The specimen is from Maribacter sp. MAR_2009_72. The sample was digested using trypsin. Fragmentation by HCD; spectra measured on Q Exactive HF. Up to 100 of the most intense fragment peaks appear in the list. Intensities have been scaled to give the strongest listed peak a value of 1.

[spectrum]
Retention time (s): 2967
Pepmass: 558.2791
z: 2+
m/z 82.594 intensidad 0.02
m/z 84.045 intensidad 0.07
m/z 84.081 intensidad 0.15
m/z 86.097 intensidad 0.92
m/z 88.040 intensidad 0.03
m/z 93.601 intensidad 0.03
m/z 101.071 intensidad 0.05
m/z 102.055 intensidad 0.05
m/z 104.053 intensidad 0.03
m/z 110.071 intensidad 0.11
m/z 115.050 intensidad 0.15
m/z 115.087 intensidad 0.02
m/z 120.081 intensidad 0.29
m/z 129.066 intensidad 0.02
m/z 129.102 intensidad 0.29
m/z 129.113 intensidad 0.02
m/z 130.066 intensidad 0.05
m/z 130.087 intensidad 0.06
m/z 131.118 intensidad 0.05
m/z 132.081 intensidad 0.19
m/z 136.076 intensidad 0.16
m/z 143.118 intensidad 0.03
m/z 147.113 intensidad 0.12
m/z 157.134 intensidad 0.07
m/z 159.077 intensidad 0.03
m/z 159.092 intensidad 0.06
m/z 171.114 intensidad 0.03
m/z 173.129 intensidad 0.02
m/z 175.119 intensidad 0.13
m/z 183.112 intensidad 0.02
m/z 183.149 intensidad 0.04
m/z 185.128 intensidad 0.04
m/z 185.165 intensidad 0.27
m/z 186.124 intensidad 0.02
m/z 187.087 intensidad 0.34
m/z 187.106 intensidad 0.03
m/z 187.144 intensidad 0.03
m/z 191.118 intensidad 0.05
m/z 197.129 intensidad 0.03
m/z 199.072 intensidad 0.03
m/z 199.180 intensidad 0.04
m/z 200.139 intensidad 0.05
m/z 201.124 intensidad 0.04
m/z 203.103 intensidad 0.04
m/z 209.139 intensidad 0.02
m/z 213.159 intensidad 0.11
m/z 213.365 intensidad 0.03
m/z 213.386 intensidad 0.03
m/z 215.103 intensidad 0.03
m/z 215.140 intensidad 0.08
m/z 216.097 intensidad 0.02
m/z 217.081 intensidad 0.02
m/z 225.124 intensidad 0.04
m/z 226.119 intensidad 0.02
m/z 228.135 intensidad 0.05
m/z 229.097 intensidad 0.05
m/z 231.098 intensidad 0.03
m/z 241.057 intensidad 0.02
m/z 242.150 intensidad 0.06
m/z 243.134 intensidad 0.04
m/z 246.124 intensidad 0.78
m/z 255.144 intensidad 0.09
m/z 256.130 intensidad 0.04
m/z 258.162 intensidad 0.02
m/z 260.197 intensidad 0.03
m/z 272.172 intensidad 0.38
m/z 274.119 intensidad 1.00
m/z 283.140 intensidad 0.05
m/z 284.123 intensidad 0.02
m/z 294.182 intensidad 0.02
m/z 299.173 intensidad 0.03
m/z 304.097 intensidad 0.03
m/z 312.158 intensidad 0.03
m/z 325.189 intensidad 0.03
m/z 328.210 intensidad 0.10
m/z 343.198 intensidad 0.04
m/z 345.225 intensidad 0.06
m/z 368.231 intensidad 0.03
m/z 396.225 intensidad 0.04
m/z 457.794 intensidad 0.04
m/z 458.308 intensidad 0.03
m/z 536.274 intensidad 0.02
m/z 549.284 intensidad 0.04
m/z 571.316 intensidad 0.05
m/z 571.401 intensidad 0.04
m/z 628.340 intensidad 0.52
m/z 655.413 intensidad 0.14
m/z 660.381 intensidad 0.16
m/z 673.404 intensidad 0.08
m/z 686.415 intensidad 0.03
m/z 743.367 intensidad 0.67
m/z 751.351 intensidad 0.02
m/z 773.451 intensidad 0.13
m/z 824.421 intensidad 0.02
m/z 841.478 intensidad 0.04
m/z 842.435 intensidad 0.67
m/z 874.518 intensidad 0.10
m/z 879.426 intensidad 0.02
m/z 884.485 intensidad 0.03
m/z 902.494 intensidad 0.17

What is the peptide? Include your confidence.
SWVDGGLEPR (confident)

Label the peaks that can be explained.
175.119 y1, 272.172 y2, 571.316 y5, 628.340 y6, 743.367 y7, 842.435 y8, 274.119 b2, 255.144 y2-NH3, 824.421 y8-H2O, 246.124 a2, 115.050 int. GG, 143.118 int. GL-CO, 171.114 int. GL, 187.106 int. VD-CO, 215.103 int. VD, 215.140 int. LE-CO, 225.124 int. LE-H2O, 228.135 int. GGL, 243.134 int. LE, 84.045 immonium E-H2O, 86.097 immonium L/I, 88.040 immonium D, 102.055 immonium E, 129.113 immonium R, 159.092 immonium W
Probably mixed in: VLESDLIAVR, 2+, precursor 557.83. Ions: 213.159 b2, 345.225 y3, 458.308 y4, 686.415 y6, 773.451 y7, 902.494 y8